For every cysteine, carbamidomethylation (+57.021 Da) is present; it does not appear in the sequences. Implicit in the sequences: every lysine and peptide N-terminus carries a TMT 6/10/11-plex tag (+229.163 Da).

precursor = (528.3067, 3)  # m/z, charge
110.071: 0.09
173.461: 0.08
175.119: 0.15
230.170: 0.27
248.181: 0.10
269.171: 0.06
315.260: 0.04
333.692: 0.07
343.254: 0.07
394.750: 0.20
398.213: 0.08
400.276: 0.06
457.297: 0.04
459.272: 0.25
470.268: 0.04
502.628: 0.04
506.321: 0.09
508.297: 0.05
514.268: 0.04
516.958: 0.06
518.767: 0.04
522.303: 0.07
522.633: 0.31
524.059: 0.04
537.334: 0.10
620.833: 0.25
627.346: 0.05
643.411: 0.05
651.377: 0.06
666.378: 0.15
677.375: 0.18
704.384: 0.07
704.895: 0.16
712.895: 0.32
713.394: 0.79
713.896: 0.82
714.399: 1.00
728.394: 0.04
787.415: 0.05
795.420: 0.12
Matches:
1. LGHEEQQKR	99%
Mods: only the fixed ones; Molecular formula: C62[13C]8H117N19[15N]2O20; Calculated mass: 1581.8993 Da; Bonds covered: 6 of 8; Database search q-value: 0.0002
Annotated peaks: 175.119 y1, 394.750 y4²⁺, 459.272 y5²⁺, 620.833 y8²⁺, 343.254 b1, 400.276 b2, 537.334 b3, 269.171 b3²⁺, 666.378 b4, 333.692 b4²⁺, 795.420 b5, 398.213 b5²⁺, 704.895 b8²⁺, 643.411 y3-NH3, 315.260 a1, 522.303 parent-H2O³⁺, 522.633 parent-NH3³⁺, 110.071 Imm-H, 230.170 intact tag

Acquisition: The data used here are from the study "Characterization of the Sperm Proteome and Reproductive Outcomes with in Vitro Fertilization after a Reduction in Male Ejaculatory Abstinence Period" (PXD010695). Sample from Homo sapiens. Sample conditions: material: sperm from semen; clinical group: normal. Enzymatic digestion was performed using trypsin. The measurements used Orbitrap Fusion as the mass spectrometer and HCD for fragmentation.